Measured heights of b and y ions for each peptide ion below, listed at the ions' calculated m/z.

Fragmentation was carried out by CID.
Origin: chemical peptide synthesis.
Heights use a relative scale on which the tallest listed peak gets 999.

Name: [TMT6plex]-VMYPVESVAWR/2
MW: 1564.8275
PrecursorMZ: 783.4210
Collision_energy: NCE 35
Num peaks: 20
329.239 370 b1+
361.198 30 y2+
432.235 90 y3+
460.279 519 b2+
531.304 20 y4+
618.336 430 y5+
619.305 110 y10++
623.342 629 b3+
720.395 30 b4+
747.378 60 y6+
819.464 140 b5+
846.447 40 y7+
943.500 999 y8+
948.506 300 b6+
1035.538 110 b7+
1106.563 430 y9+
1134.607 90 b8+
1205.644 230 b9+
1237.603 649 y10+
1391.723 60 b10+

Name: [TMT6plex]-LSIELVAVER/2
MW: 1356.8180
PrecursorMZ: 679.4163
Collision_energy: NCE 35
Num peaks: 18
287.171 999 y5++
304.162 10 y2+
343.254 80 b1+
403.230 10 y3+
430.286 100 b2+
474.267 50 y4+
543.370 100 b3+
573.336 40 y5+
672.413 110 b4+
686.420 110 y6+
785.497 160 b5+
815.462 150 y7+
884.565 140 b6+
928.546 90 y8+
955.603 160 b7+
1015.578 200 y9+
1054.671 100 b8+
1183.714 180 b9+

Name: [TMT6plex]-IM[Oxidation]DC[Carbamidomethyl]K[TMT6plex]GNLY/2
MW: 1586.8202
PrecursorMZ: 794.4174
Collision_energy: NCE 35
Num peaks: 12
343.254 130 b1+
490.290 30 b2+
561.806 80 b5++
590.317 50 b6++
605.317 529 b3+
647.338 330 b7++
703.880 509 b8++
765.347 50 b4+
823.488 30 y5+
983.518 999 y6+
1098.545 80 y7+
1245.581 110 y8+

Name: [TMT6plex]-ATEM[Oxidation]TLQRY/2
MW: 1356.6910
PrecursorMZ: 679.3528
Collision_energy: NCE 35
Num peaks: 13
301.207 200 b1+
338.182 80 y2+
402.255 120 b2+
466.241 140 y3+
531.298 579 b3+
579.325 220 y4+
588.816 999 b8++
779.381 220 b5+
827.408 280 y6+
892.465 460 b6+
956.451 160 y7+
1020.523 260 b7+
1057.498 220 y8+

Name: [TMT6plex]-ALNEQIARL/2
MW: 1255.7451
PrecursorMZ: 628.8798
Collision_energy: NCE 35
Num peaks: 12
301.207 400 b1+
414.291 300 b2+
528.334 500 b3+
563.333 899 b8++
600.383 799 y5+
657.377 799 b4+
729.425 100 y6+
785.435 999 b5+
843.468 500 y7+
898.520 400 b6+
956.552 500 y8+
969.557 400 b7+

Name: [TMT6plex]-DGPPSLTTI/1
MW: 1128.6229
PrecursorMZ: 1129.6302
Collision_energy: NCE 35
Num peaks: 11
345.197 160 b1+
402.219 130 b2+
499.271 180 b3+
596.324 60 b4+
631.366 40 y6+
683.356 579 b5+
728.419 549 y7+
785.440 410 y8+
796.440 999 b6+
897.488 799 b7+
998.536 639 b8+

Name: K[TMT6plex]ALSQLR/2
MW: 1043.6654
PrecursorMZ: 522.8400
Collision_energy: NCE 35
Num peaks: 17
175.119 609 y1+
252.150 20 y4++
288.203 130 y2+
308.692 10 y5++
315.213 210 b4++
344.211 10 y6++
379.242 170 b5++
416.262 140 y3+
429.302 599 b2+
435.784 190 b6++
503.294 410 y4+
542.386 909 b3+
616.378 210 y5+
629.418 500 b4+
687.415 130 y6+
757.477 999 b5+
870.561 939 b6+

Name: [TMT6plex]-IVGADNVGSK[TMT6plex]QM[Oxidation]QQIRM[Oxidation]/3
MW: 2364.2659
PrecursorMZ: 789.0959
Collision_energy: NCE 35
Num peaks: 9
343.254 250 b1+
685.408 999 b5+
700.419 250 b10++
734.384 749 y10++
840.940 500 y12++
898.520 250 b7+
962.483 250 y15++
1012.017 500 y16++
1022.567 250 b15++

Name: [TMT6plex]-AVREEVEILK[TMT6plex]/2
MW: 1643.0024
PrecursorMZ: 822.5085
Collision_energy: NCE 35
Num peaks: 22
301.207 100 b1+
376.276 999 y1+
400.276 166 b2+
457.269 33 b6++
489.360 316 y2+
521.790 133 b7++
556.377 83 b3+
578.332 117 b8++
602.444 549 y3+
622.874 17 y8++
634.874 83 b9++
672.408 50 y9++
685.419 133 b4+
731.486 133 y4+
830.555 200 y5+
913.530 50 b6+
959.597 67 y6+
1042.573 583 b7+
1088.640 133 y7+
1155.657 183 b8+
1244.741 17 y8+
1268.741 333 b9+

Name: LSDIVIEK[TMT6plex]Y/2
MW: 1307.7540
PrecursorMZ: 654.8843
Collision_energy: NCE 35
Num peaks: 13
316.150 50 b3+
429.234 80 b4+
440.771 20 y5++
528.303 250 b5+
539.339 210 y2+
554.826 60 y7++
564.347 999 b8++
641.387 160 b6+
668.382 320 y3+
770.429 90 b7+
781.466 350 y4+
880.534 180 y5+
993.618 20 y6+

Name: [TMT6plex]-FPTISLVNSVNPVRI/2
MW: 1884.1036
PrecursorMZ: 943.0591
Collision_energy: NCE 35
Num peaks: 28
377.239 477 b1+
474.291 89 b2+
484.324 78 y4+
555.835 22 y10++
575.339 78 b3+
598.367 78 y5+
599.351 33 y11++
655.893 11 y12++
688.423 89 b4+
697.436 55 y6+
754.943 33 y14++
775.455 100 b5+
784.468 178 y7+
877.512 400 b14++
888.539 133 b6+
898.510 189 y8+
987.608 100 b7+
997.579 166 y9+
1101.651 67 b8+
1110.663 100 y10+
1188.683 55 b9+
1197.695 289 y11+
1287.751 55 b10+
1310.779 55 y12+
1401.794 111 b11+
1411.827 44 y13+
1508.880 999 y14+
1597.915 11 b13+